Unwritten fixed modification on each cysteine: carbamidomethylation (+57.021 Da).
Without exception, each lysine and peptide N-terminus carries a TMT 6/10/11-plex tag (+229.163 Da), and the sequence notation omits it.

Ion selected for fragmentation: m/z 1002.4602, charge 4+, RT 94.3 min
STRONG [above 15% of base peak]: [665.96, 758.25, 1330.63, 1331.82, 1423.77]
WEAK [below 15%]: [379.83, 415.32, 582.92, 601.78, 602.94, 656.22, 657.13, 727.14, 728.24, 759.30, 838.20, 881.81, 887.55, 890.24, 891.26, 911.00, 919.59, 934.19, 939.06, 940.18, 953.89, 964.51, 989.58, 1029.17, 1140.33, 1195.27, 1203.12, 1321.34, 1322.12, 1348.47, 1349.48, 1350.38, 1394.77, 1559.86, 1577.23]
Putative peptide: GQPGSAYDGTGQPSAAYLSMSQGAVANANST[+79.9663]PPPYER (prob. 60%); or GQPGSAYDGTGQPSAAYLSMSQGAVANANS[+79.9663]TPPPYER (prob. 15%); or other (prob. 25%)
Positional isomers that this scan does not fully resolve.
Measured neutral mass: 4005.812 Da
Peak assignments for the first candidate:
- 758.25: y6+
- 1348.47: b12+
- 727.14: b6+
- 415.32: b2+
- 1349.48: b12+ iso1
- 759.30: y6+ iso1
- 890.24: b7+
- 379.83: y6++
- 1029.17: y19++
- 728.24: b6+ iso1
- 891.26: b7+ iso1
- 939.06: y7+
- 656.22: b5+
- 1140.33: y9+

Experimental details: Material from Mus musculus was analysed. The sample: strain: Collaborative Cross strains (mixed in multiplex); material: liver; treatment: fasted 6 hours; extract: Fe-NTA phosphopeptide enrichment; multiplexed samples: male and female mice of 58 Collaborative Cross strains plus pooled reference. Digested with trypsin. Fragmentation used: CID. MS2 resolution: low (0.5 m/z tolerance).